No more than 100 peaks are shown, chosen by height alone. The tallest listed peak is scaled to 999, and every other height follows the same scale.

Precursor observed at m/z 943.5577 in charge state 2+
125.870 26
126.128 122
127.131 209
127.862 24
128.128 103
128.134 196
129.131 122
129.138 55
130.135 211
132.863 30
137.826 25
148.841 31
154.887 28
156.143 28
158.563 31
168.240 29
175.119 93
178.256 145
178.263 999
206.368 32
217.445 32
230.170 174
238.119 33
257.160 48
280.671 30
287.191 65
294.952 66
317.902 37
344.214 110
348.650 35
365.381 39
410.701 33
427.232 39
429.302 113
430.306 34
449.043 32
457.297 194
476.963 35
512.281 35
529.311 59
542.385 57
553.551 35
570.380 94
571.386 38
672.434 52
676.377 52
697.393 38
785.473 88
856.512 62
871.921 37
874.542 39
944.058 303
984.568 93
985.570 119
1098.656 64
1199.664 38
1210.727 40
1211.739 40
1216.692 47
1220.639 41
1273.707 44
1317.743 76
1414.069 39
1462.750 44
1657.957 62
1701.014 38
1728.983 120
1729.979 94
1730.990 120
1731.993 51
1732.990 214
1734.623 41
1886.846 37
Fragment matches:
175.12  y1
529.31  y5
676.38  y6
287.19  b1
344.21  b2
457.30  b3
570.38  b4
785.47  b6
856.51  b7
984.57  b8
1210.73  b10
257.16  y2-NH3
512.28  y5-NH3
429.30  a3
542.39  a4
427.23  NAQL internal
230.17  tag ion
126.13  reporter
127.13  reporter
128.13  reporter
128.13  reporter
129.13  reporter
129.14  reporter
130.14  reporter
430.31  a3 isotope
571.39  b4 isotope
1211.74  b10 isotope
Proposed peptide: [+229.1629]-GGLLTNAQLLFGPTVR
Estimated confidence: 0.99
Next best: nothing close
Bonds covered: 10 of 15; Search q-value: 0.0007; Order not shown by the fragments: T5-N6, G12-V15

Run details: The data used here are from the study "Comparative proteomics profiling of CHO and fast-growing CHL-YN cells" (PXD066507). The biological material was derived from Cricetulus griseus. The protease used was trypsin. Tandem mass spectra were obtained on Orbitrap Fusion Lumos by means of HCD fragmentation.